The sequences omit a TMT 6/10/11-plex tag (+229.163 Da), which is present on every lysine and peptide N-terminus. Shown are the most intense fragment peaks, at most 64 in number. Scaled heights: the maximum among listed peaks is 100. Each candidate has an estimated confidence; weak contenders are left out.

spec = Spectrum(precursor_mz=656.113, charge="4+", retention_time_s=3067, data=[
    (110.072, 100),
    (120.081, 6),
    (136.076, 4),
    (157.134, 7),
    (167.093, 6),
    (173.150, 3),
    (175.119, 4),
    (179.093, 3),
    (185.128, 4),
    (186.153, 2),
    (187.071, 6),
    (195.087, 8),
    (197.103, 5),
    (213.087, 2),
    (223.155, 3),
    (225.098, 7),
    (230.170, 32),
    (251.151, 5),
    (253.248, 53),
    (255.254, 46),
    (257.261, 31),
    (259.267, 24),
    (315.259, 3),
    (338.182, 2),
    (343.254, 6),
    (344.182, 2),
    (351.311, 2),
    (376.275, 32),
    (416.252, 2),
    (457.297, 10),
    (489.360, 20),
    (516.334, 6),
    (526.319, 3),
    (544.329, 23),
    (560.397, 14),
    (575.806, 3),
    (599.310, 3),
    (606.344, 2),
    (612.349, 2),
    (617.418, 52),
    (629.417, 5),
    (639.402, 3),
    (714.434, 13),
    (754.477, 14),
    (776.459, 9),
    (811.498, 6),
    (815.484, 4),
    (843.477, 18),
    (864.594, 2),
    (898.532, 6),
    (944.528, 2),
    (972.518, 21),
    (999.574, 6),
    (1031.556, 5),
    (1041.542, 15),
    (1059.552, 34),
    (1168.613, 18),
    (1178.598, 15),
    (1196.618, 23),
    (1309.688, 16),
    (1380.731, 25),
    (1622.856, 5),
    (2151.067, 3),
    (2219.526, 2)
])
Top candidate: LNSIGEESHLAIETSGHGALK (high)
Chemical formula: C108[13C]8H191N29[15N]2O37; Explained intensity: 74%; Source protein: phosphoglucomutase (alpha-D-glucose-1,6-bisphosphate-dependent) (KIW84_064953, A0A9D5A9R0); Residues: 441-461; Organism: Pisum sativum
Fragment ions: 376.275 is y1 | 489.360 is y2 | 560.397 is y3 | 617.418 is y4 | 754.477 is y5 | 811.498 is y6 | 898.532 is y7 | 999.574 is y8 | 343.254 is b1 | 457.297 is b2 | 544.329 is b3 | 714.434 is b5 | 843.477 is b6 | 972.518 is b7 | 1059.552 is b8 | 1196.618 is b9 | 1309.688 is b10 | 1380.731 is b11 | 1622.856 is b13 | 612.349 is y10-H2O 2+ | 526.319 is b3-H2O | 639.402 is b4-H2O | 1041.542 is b8-H2O | 1178.598 is b9-H2O | 315.259 is a1 | 516.334 is a3 | 815.484 is a6 | 944.528 is a7 | 1031.556 is a8 | 1168.613 is a9 | 157.134 is int. LA-CO | 167.093 is int. GH-CO | 185.128 is int. LA | 187.071 is int. GE | 195.087 is int. GH | 197.103 is int. SH-CO | 223.155 is int. HL-CO | 225.098 is int. SH | 251.151 is int. HL | 338.182 is int. SHL | 344.182 is int. IET | 110.072 is imm H | 230.170 is cleaved tag

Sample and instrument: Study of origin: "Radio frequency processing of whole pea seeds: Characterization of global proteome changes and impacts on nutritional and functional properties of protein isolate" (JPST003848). The sample derives from Lathyrus oleraceus subsp. oleraceus. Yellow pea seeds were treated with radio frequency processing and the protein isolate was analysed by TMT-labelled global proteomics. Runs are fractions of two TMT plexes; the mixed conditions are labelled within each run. Protease: trypsin. For these measurements the instrument was Q Exactive.